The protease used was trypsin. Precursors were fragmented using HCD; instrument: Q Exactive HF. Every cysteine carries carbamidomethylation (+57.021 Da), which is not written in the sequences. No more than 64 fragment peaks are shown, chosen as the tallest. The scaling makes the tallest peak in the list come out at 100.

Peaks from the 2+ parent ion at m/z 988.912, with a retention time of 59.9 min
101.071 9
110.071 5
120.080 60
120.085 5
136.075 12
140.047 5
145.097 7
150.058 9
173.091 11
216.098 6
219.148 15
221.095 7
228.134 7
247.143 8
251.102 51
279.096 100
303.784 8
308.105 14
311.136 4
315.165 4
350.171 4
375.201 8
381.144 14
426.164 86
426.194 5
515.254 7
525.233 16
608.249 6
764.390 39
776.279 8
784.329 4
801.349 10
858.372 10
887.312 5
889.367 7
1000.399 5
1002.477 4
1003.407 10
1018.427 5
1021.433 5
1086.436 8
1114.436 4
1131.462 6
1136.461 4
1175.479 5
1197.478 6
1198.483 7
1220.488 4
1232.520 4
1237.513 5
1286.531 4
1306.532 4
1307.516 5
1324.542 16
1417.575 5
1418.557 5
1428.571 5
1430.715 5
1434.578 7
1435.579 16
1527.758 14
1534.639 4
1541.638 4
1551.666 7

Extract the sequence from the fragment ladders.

Converting the precursor at m/z 988.912 (2+) to neutral mass gives 1975.809 Da.

y ions in order from the C-terminus, measured from water plus a proton (19.018):
y1 150.058: +131.040 = M
y2 221.095: +71.037 = A
y? 801.349: +580.254 = residues left unassigned
y? 858.372: +57.023 = G
y? 1021.433: +163.061 = Y
y? 1136.461: +115.028 = D
y? 1237.513: +101.052 = T
y? 1324.542: +87.029 = S
y? 1551.666: +227.124 = maybe A + R, or L/I + N, or Q + V; order not shown
Difference between MH+ and the last y ion: 425.15 = residues left unassigned

Here is the b series, read from the N-terminus and starting from a proton (1.007):
b2 279.096: +278.089 = maybe D + Y, or M + M(+15.99); order not shown
b3 426.164: +147.068 = F
b4 525.233: +99.069 = V
b? 1428.571: +903.338 = residues left unassigned
b? 1541.638: +113.067 = L/I

b 525.233 plus y 1324.542 differs from the neutral mass plus two protons by 128.05 = Q
b 1428.571 plus y 801.349 differs from the neutral mass plus two protons by 252.10 = maybe D + H; order not shown
b 1541.638 plus y 221.095 differs from the neutral mass plus two protons by 215.09 = maybe N + T, or Q + S; order not shown

What the steps support is <gap 278.089>FVQSTDYG<gap 252.10>L<gap 215.09>AM; they leave the rest open. Mass does not tell L from I, so L stands for either.

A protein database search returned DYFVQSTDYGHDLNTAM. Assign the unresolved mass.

278.089 Da is DY, whose residues add up to 278.090.
252.10 Da is HD, whose residues add up to 252.086.
215.09 Da is NT, whose residues add up to 215.091.
Its calculated mass is 1975.826 Da, and the precursor gives 1975.809.

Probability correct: 0.90
Fragment assignments: 150.058 [y1], 221.095 [y2], 801.349 [y7], 858.372 [y8], 1021.433 [y9], 1136.461 [y10], 1237.513 [y11], 1324.542 [y12], 1551.666 [y14], 279.096 [b2], 426.164 [b3], 525.233 [b4], 1428.571 [b12], 1541.638 [b13], 784.329 [y7-NH3], 1220.488 [y11-NH3], 1306.532 [y12-H2O], 1307.516 [y12-NH3], 1434.578 [y13-H2O], 1435.579 [y13-NH3], 1534.639 [y14-NH3], 251.102 [a2], 145.097 [internal TA-CO], 173.091 [internal TA], 216.098 [internal QS], 219.148 [internal FV-CO], 228.134 [internal VQ], 247.143 [internal FV], 311.136 [internal YF], 315.165 [internal VQS], 375.201 [internal FVQ], 101.071 [imm(Q)], 110.071 [imm(H)], 120.080 [imm(F)], 136.075 [imm(Y)]